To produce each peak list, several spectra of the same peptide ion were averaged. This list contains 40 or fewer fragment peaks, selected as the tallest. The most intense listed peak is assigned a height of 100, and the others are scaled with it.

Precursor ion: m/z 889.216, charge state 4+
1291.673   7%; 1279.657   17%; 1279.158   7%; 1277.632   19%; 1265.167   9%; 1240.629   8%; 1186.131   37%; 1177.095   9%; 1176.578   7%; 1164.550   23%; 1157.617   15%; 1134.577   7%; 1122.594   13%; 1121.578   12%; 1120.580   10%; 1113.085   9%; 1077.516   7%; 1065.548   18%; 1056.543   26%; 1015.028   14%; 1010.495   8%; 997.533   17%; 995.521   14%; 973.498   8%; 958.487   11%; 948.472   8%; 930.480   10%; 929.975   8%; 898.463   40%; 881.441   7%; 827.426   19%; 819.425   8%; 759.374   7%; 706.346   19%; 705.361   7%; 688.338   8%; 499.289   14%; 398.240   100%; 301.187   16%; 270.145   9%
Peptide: LGC(cam)INHAMLTAQVIQHAGLTLAGWVANDVTPPGK
Estimated probability: 90%
Not ruled out: -
PTMs: carbamidomethylation on C3
Chemical formula: C157H253N45O45S2
Calculated monoisotopic mass: 3552.8334 Da
Species: Escherichia coli
Order taken from the database: L1-L9, T10-Q12, I14-A17, L21-A22, N27-V29, P32-K34
Peak assignments:
301.187 → y3
398.240 → y4
499.289 → y5
827.426 → y8
898.463 → y9
997.533 → y10
1240.629 → y12
1122.594 → y22++
1010.495 → b9
705.361 → b13++
929.975 → b17++
958.487 → b18++
1015.028 → b19++
1065.548 → b20++
1157.617 → b22++
1186.131 → b23++
1279.158 → b24++
881.441 → y9-NH3
1164.550 → b11-H2O
1056.543 → b20-H2O++
1113.085 → b21-H2O++
930.480 → b17++ isotope
1279.657 → b24++ isotope

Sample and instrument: The sample derives from Escherichia coli. Which fragmentation method? HCD.